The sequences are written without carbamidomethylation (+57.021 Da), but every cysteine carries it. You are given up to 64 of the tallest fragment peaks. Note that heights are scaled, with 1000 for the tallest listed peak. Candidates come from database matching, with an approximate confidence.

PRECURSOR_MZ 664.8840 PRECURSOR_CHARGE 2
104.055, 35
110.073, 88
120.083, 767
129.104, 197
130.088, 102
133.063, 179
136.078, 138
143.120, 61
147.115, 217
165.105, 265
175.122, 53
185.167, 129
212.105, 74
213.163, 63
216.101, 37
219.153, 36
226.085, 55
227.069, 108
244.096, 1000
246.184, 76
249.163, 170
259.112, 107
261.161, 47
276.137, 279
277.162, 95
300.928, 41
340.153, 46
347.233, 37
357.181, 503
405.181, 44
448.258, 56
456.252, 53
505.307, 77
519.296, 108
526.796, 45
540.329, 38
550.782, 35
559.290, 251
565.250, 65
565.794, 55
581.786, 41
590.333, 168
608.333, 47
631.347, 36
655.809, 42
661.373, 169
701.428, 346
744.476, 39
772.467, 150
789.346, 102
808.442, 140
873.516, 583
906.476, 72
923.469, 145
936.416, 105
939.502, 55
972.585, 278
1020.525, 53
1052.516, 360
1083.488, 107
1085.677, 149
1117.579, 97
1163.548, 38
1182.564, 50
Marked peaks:
129.104	y1-H2O
130.088	y1-NH3
147.115	y1
185.167	int(LV-CO)
213.163	int(LV)
216.101	a2
226.085	b2-H2O
227.069	b2-NH3
244.096	b2
340.153	b3-NH3
347.233	y3
357.181	b3
456.252	b4
505.307	y5
701.428	y7
772.467	y8
873.516	y9
972.585	y10
1085.677	y11
Ranking:
#1 DQLVTAPVGTSLK - very high
Elemental formula: C58H101N15O20 | Calculated monoisotopic mass: 1327.7347 Da | Matched intensity: 45% | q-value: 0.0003 | Protein match: Inosine-5'-monophosphate dehydrogenase (guaB, A0AAW9K2J8) | Protein positions: 162-174 | Species: Carnobacterium maltaromaticum | Order not shown by the fragments: D1-Q2, P7-V8, G9-T10, S11-L12
Likely also present: FQEDFAAAATTR (2+, m/z 664.33): y1 175.122, b2 276.137, b3 405.181, y4 448.258, y5 519.296, y6 590.333, y7 661.373, y8 808.442, y9 923.469, y10 1052.516

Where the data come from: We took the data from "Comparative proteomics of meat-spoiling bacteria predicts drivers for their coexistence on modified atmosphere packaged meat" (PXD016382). Sample details: material: bacterial cells; medium: meat simulation medium; time: exponential growth phase. Digest: trypsin. Instrument: Q Exactive HF-X, HCD.